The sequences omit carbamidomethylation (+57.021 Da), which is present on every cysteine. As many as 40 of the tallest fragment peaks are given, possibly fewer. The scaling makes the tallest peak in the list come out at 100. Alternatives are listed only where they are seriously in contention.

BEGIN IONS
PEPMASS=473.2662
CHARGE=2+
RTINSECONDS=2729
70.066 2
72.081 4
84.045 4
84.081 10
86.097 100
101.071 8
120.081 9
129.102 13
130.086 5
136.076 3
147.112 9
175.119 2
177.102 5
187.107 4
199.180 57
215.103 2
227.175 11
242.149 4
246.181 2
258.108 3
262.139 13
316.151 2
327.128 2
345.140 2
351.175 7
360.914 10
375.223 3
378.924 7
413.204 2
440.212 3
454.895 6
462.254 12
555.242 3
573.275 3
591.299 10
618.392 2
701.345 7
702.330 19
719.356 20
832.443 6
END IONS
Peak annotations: 147.112 y1; 262.139 y2; 375.223 y3; 462.254 y4; 591.299 y5; 719.356 y6; 832.443 y7; 227.175 b2; 129.102 y1-H2O; 130.086 y1-NH3; 701.345 y6-H2O; 702.330 y6-NH3; 351.175 y6-H2O++; 199.180 a2; 242.149 LQ internal; 258.108 QE internal; 316.151 SID internal; 327.128 QES-H2O internal; 345.140 QES internal; 84.045 imm(E-H2O); 84.081 imm(K-NH3); 86.097 imm(L/I); 101.071 imm(Q)
Best candidate: LLQESIDK [0.99]
Mods: none; Molecular formula: C41H72N10O15; Monoisotopic mass: 944.5179 Da; Matched intensity: 82%; Cleavages seen: 7 of 7; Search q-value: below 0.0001; From protein: DUF3231 family protein (BATR1942_00400, A0ABN3Z5Q1); Position in protein: 50-57; Neutral mass: 944.518 Da; Residues whose order the peaks leave open: none

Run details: Sample source (organism): Bacillus atrophaeus ATCC 9372. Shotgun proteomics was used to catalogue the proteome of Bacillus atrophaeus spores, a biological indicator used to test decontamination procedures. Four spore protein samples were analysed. Experimental condition: strain: ATCC 9372; material: spores; extract: SDS-PAGE single band, trypsin digest. Digestion protease: trypsin. MS used: Q Exactive HF.